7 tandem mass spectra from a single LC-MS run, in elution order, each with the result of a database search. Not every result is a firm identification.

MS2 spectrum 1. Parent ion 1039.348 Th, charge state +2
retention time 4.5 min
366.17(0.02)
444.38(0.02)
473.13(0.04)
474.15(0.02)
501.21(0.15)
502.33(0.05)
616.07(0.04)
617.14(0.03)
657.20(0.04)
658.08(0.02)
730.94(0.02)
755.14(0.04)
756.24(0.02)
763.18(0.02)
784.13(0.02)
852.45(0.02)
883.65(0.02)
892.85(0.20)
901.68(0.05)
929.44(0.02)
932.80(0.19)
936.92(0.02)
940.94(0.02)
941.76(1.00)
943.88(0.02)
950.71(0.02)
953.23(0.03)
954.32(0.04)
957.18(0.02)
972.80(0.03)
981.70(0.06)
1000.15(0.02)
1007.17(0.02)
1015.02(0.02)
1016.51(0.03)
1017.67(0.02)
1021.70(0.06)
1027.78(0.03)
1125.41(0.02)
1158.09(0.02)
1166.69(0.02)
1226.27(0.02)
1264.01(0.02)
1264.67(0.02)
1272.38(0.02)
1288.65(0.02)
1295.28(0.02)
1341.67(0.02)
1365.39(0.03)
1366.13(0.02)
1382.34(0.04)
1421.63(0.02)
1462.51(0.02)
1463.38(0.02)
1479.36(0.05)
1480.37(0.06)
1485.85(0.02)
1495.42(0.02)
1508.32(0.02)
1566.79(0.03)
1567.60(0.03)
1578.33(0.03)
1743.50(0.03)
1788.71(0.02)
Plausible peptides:
1) [TMT6plex]-QDS[Phospho]DS[Phospho]ES[Phospho]EDDGPTAR: 75%
Neutral mass: 2076.681 Da
Annotation: y7²⁺ at 366.17 | b2 at 473.13 | y5 at 501.21 | y5 isotope at 502.33 | y6 at 616.07 | b4-H3PO4 at 657.20 | b4-H3PO4 isotope at 658.08 | b4 at 755.14 | b4 isotope at 756.24 | y9-H3PO4 at 929.44 | b6-H3PO4 at 953.23 | b10-H3PO4 at 1479.36 | b10-H3PO4 isotope at 1480.37

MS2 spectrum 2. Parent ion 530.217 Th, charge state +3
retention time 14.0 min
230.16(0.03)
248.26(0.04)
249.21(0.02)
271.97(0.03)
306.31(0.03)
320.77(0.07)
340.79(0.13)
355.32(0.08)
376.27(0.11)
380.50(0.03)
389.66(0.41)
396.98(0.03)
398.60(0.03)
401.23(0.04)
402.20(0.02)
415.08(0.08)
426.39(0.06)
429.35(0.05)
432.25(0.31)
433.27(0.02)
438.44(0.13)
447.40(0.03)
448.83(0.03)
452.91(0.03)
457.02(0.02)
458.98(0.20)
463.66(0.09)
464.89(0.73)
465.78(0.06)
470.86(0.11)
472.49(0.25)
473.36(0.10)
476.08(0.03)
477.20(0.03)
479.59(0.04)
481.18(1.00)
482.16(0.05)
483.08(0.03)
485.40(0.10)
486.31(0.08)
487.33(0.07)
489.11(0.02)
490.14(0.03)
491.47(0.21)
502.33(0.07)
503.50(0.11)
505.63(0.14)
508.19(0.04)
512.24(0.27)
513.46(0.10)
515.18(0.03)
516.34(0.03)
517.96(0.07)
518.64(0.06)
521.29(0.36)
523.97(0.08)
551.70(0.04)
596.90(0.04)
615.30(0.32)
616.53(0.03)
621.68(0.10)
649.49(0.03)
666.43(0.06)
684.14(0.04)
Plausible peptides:
1) [TMT6plex]-S[Phospho]SRS[Phospho]S[Phospho]PELTR: 45%
2) [TMT6plex]-SS[Phospho]RS[Phospho]S[Phospho]PELTR: 40%
3) [TMT6plex]-S[Phospho]S[Phospho]RSS[Phospho]PELTR: 5%
Same sequence; the site is what is uncertain.
Neutral mass: 1587.629 Da
Annotation for the first candidate: b7-H3PO4²⁺ at 551.70 | y5 at 615.30

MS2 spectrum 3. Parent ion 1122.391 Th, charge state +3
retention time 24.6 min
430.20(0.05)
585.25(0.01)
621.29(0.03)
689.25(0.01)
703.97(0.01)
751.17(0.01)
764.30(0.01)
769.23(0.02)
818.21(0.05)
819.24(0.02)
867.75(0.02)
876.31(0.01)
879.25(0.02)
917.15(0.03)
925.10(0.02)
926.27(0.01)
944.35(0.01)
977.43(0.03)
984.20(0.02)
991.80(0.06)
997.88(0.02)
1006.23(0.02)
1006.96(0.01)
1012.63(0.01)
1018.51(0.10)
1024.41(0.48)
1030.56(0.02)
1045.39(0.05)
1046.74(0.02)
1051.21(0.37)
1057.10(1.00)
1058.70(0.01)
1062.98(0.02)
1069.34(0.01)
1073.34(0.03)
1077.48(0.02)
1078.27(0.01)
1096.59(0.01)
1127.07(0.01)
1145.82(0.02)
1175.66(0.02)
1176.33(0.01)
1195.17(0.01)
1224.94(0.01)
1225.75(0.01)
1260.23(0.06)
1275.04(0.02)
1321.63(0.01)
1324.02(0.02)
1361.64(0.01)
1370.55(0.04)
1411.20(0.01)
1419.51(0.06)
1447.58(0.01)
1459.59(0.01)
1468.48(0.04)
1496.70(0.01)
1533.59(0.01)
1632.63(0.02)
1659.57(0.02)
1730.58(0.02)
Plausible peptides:
1) [TMT6plex]-AEPPAS[Phospho]DS[Phospho]ENEDVNQHGS[Phospho]DS[Phospho]ESEETR: 70%
2) [TMT6plex]-AEPPAS[Phospho]DS[Phospho]ENEDVNQHGS[Phospho]DSES[Phospho]EETR: 5%
Same sequence; the site is what is uncertain.
Neutral mass: 3364.151 Da
Annotation for the first candidate: b2 at 430.20 | y5 at 621.29 | y13-H3PO4²⁺ at 769.23 | y13²⁺ at 818.21 | y14²⁺ at 867.75 | b7 at 977.43 | y17-H3PO4²⁺ at 997.88 | y19-H3PO4²⁺ at 1145.82 | b10-NH3 at 1370.55 | y24-H3PO4²⁺ at 1419.51 | y24²⁺ at 1468.48 | b13-H3PO4 at 1632.63

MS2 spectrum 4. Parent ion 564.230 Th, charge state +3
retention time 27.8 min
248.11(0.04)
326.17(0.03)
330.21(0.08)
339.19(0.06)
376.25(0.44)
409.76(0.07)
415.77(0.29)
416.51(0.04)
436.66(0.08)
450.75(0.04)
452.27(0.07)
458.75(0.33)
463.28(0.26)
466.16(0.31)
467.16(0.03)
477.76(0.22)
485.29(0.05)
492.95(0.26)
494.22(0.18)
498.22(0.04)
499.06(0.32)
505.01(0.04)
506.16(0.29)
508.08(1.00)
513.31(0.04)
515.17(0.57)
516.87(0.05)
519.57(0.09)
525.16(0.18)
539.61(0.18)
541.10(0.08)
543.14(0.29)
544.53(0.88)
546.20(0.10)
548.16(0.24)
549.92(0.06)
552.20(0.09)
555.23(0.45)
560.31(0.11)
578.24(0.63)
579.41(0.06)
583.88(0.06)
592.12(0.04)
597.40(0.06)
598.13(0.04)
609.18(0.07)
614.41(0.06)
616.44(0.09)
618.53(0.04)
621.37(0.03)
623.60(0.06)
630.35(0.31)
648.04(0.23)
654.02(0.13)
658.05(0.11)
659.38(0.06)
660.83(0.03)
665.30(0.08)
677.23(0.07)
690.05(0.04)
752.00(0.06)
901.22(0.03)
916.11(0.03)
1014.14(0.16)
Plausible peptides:
1) [TMT6plex]-S[Phospho]GS[Phospho]S[Phospho]PEVDSK[TMT6plex]: 98%
Theoretical neutral mass: 1689.6707 Da; Share of listed intensity explained: 37%; Neutral mass: 1689.668 Da
Annotation: y1 at 376.25 | y6²⁺ at 452.27 | b6-H3PO4²⁺ at 458.75 | y2 at 463.28 | b6²⁺ or b7-H3PO4²⁺ at 508.08 | b7-H2O²⁺ at 548.16 | y3-H2O at 560.31 | y3 at 578.24 | y3 isotope at 579.41 | b9-H3PO4²⁺ at 609.18 | y9²⁺ at 648.04 | b9²⁺ at 658.05 | y4-H2O at 659.38 | y4 at 677.23 | b4-H3PO4 at 690.05 | b6 at 1014.14

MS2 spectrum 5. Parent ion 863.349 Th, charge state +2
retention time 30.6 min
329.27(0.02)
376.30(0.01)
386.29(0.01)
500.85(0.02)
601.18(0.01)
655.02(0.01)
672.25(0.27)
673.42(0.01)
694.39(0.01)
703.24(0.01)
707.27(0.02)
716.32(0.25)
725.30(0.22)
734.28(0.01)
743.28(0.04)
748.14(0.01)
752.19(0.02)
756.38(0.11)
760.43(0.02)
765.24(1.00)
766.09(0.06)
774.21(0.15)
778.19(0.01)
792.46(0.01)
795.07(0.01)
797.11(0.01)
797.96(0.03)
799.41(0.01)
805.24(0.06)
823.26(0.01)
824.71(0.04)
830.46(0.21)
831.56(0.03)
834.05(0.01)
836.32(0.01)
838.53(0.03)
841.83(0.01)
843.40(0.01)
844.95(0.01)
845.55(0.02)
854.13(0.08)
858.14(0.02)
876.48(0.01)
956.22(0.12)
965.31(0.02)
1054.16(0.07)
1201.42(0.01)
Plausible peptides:
1) [TMT6plex]-RGNDPLT[Phospho]S[Phospho]S[Phospho]PGR: 55%
Neutral mass: 1724.683 Da
Annotation: b4 at 672.25 | b4 isotope at 673.42 | parent-H2O²⁺ at 854.13 | y8-H3PO4 at 956.22 | y8 at 1054.16

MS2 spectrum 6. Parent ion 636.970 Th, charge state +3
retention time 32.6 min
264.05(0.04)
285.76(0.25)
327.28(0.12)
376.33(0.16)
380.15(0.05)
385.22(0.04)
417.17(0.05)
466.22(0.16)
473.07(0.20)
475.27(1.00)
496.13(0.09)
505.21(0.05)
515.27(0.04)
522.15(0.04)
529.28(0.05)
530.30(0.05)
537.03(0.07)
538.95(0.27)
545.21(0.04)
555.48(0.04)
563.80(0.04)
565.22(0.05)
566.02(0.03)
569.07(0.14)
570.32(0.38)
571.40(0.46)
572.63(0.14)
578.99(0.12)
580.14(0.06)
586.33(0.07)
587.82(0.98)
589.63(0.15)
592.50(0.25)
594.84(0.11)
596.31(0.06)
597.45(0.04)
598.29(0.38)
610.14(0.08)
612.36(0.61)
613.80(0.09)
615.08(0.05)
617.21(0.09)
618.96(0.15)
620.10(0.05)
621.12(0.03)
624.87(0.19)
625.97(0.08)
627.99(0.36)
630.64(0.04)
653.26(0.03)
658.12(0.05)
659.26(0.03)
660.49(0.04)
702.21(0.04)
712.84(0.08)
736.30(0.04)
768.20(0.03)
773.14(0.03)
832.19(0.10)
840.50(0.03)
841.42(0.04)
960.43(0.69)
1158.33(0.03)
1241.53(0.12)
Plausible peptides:
1) [TMT6plex]-EGEDGDQPTT[Phospho]PPK[TMT6plex]: 98%
Theoretical neutral mass: 1907.8919 Da; Share of listed intensity explained: 46%; Neutral mass: 1907.888 Da
Annotation: y3²⁺ at 285.76 | y4-H3PO4²⁺ at 327.28 | y1 or y4²⁺ at 376.33 | y6-H2O²⁺ at 466.22 | y2 at 473.07 | y6²⁺ at 475.27 | b8²⁺ at 529.28 | b3 at 545.21 | y3 at 570.32 | y8-H2O²⁺ at 587.82 | y4-H3PO4 at 653.26 | b6 at 832.19 | b7 at 960.43 | b9 at 1158.33 | b10-H3PO4 at 1241.53

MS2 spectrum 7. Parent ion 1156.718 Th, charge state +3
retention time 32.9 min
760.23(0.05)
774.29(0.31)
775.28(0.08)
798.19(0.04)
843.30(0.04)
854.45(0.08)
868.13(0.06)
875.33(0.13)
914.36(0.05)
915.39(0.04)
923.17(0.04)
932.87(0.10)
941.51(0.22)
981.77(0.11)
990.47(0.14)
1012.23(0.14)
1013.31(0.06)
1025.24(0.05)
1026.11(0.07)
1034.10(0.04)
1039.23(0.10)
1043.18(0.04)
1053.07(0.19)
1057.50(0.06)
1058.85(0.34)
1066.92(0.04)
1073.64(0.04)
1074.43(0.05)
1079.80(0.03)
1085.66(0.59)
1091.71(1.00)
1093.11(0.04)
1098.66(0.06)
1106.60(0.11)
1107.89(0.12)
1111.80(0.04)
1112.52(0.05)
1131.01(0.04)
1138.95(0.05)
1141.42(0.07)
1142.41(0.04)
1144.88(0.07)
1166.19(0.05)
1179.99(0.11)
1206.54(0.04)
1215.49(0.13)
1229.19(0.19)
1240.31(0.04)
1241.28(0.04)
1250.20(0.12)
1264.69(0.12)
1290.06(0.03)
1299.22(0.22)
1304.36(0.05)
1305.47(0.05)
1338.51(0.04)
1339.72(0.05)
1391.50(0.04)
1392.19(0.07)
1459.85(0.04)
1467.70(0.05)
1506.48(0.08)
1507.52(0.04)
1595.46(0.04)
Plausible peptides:
1) [TMT6plex]-HDYDDS[Phospho]S[Phospho]EEQS[Phospho]AEDSYEAS[Phospho]PGSETQR: 65%
2) [TMT6plex]-HDYDDS[Phospho]S[Phospho]EEQS[Phospho]AEDSYEASPGS[Phospho]ETQR: 15%
3) [TMT6plex]-HDYDDS[Phospho]S[Phospho]EEQS[Phospho]AEDSYEASPGSET[Phospho]QR: 5%
Same sequence; the site is what is uncertain.
Neutral mass: 3467.132 Da
Annotation for the first candidate: b4 at 760.23 | y7 at 774.29 | y7 isotope at 775.28 | b10²⁺ at 798.19 | y8-H3PO4 at 843.30 | b5 at 875.33 | y9-H3PO4 at 914.36 | y9-H3PO4 isotope at 915.39 | b13-H3PO4²⁺ at 932.87 | y8 at 941.51 | b13²⁺ at 981.77 | b14-H3PO4²⁺ at 990.47 | y9 at 1012.23 | y9 isotope at 1013.31 | b14²⁺ at 1039.23 | y10 at 1141.42 | y10 isotope at 1142.41 | b17-H3PO4²⁺ at 1179.99 | y11-H3PO4 at 1206.54 | b18-H3PO4²⁺ at 1215.49 | b17²⁺ at 1229.19 | b8-H3PO4 at 1240.31 | b8-H3PO4 isotope at 1241.28 | b18²⁺ at 1264.69 | b19-H3PO4²⁺ at 1299.22 | y11 at 1304.36 | y11 isotope at 1305.47 | y12 at 1391.50 | y13 at 1506.48 | y13 isotope at 1507.52 | b10 at 1595.46

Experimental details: Taxon: Homo sapiens. Conditions of this sample: strain: HEK293T; material: cells; extract: phosphopeptide enrichment (Fe-NTA); fraction: 1. Digestion was done with trypsin. MS/MS on Orbitrap Fusion Lumos, fragmentation by CID. MS2 resolution: low (0.5 m/z tolerance).